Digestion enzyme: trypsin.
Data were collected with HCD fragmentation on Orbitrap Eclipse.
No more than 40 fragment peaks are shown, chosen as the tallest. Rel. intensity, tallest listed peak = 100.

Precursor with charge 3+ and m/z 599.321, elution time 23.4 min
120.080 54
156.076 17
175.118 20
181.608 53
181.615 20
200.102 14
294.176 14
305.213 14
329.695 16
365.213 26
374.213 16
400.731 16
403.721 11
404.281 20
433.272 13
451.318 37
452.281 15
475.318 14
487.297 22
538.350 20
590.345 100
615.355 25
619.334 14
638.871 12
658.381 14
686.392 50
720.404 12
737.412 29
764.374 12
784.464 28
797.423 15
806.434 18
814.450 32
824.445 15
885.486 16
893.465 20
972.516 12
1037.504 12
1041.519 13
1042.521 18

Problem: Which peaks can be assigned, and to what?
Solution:
590.345	b3
120.080	imm F
686.392	y6
814.450	y7
737.412	b4
615.355	y5
487.297	y4
175.118	y1
893.465	b6-18
404.281	b1
806.434	b5-18
1042.521	y10-17
374.213	y3
885.486	y8
797.423	y7-17
824.445	b5
305.213	tag ion
200.102	AQ internal
475.318	b2
972.516	y9

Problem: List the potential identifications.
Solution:
#1 [TMTpro]-VADFSSAQAQLQAR [99%]

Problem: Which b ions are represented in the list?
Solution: b1, b2, b3, b4 and b5.

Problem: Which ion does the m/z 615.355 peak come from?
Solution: m/z 615.355: y5, the last 5 residues (QLQAR), charge 1+.